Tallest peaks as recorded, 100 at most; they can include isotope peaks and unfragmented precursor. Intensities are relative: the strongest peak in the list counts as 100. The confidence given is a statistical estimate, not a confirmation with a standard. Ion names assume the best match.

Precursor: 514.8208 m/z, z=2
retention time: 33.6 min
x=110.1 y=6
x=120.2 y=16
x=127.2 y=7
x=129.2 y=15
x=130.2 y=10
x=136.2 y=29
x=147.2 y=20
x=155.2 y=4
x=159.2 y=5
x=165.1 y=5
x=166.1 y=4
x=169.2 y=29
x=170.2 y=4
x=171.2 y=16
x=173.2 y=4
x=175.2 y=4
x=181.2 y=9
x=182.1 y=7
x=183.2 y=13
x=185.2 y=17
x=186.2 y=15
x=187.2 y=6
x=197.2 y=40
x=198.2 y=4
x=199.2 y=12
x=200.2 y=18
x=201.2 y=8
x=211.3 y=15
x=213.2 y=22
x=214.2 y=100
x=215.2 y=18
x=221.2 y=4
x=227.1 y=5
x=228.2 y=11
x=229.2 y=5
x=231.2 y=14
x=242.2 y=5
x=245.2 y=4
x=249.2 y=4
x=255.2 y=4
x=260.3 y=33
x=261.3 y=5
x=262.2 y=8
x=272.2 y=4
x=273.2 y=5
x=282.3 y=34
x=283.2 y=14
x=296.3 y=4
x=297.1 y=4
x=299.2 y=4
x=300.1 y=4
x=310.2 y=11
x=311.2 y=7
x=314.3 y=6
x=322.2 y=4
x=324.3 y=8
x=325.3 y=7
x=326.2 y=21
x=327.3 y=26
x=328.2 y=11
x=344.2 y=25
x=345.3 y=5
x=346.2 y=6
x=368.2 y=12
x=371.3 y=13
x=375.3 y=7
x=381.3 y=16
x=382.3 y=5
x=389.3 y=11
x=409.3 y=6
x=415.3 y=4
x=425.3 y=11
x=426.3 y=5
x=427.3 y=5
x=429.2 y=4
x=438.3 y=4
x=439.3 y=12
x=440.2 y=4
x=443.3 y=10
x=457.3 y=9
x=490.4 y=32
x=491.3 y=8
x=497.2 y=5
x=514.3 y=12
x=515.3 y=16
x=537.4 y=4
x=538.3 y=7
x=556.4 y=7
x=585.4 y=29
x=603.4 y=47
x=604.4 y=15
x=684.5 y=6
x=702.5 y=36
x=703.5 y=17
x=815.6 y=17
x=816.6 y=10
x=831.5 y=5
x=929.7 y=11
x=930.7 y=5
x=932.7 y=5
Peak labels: 147.2 is y(1), 260.3 is y(2), 389.3 is y(3), 490.4 is y(4), 603.4 is y(5), 702.5 is y(6), 815.6 is y(7), 929.7 is y(8), 214.2 is b(2), 327.3 is b(3), 129.2 is y(1)-H2O, 242.2 is y(2)-H2O, 371.3 is y(3)-H2O, 585.4 is y(5)-H2O, 684.5 is y(6)-H2O, 197.2 is b(2)-NH3, 310.2 is b(3)-NH3, 409.3 is b(4)-NH3, 299.2 is a(3), 491.3 is y(4)+i, 604.4 is y(5)+i, 703.5 is y(6)+i, 816.6 is y(7)+i, 930.7 is y(8)+i
Suggested sequence: VNIVLTELK, probability 99%
Calculated monoisotopic mass: 1027.6277 Da; Mass error: -0.7 ppm; Explained intensity: 42%; Bonds covered: 8 of 8; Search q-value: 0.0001; Protein: Kinectin isoform X1 (LOC409414, A0A7M7L2R2); Residues: 957-965; Organism: Apis mellifera; Residues whose order the peaks leave open: none

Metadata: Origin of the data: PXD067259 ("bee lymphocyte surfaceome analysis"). The origin of the sample is Apis mellifera. Peptides were generated by digestion with trypsin. How were the spectra acquired? On Orbitrap Exploris 240, using HCD. Fragment masses are of low resolution, good to about 0.5 m/z.